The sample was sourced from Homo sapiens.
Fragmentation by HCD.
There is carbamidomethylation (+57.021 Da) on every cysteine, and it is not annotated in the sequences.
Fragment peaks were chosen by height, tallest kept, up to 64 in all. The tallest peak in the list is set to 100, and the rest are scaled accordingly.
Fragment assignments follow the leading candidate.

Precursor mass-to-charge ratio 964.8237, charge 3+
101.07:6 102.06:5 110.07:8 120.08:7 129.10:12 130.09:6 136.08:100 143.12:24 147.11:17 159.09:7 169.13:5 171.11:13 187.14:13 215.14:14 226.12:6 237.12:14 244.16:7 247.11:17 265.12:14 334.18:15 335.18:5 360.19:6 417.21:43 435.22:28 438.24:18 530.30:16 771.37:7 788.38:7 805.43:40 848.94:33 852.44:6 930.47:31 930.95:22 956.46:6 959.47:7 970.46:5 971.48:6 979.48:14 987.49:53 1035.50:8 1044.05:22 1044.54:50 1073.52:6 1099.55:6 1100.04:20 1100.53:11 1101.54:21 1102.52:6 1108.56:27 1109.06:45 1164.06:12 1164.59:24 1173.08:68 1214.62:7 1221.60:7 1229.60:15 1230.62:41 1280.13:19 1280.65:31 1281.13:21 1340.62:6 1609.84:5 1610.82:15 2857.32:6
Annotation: 147.11 = y1; 438.24 = y3; 1101.54 = y9; 1214.62 = y10; 1609.84 = y14; 805.43 = y14++; 848.94 = y15++; 930.47 = y16++; 987.49 = y17++; 1044.05 = y18++; 1108.56 = y19++; 1173.08 = y20++; 1229.60 = y21++; 1280.13 = y22++; 171.11 = b2; 334.18 = b3; 435.22 = b4; 129.10 = y1-H2O; 130.09 = y1-NH3; 1099.55 = y19-H2O++; 1100.04 = y19-NH3++; 1164.06 = y20-H2O++; 1164.59 = y20-NH3++; 417.21 = b4-H2O; 530.30 = b5-H2O; 788.38 = b7-H2O; 956.46 = b17-NH3++; 143.12 = a2; 187.14 = internal TI-CO; 215.14 = internal TI; 226.12 = internal PQ; 237.12 = internal YT-CO; 247.11 = internal YT-H2O; 265.12 = internal YT; 101.07 = Imm-Q; 102.06 = Imm-E; 110.07 = Imm-H; 136.08 = Imm-Y; 1109.06 = y19++ isotope
Match: GLYTIEELNYSPQGILHTRGPDQYK, probability 0.99
Measured neutral mass: 2891.449 Da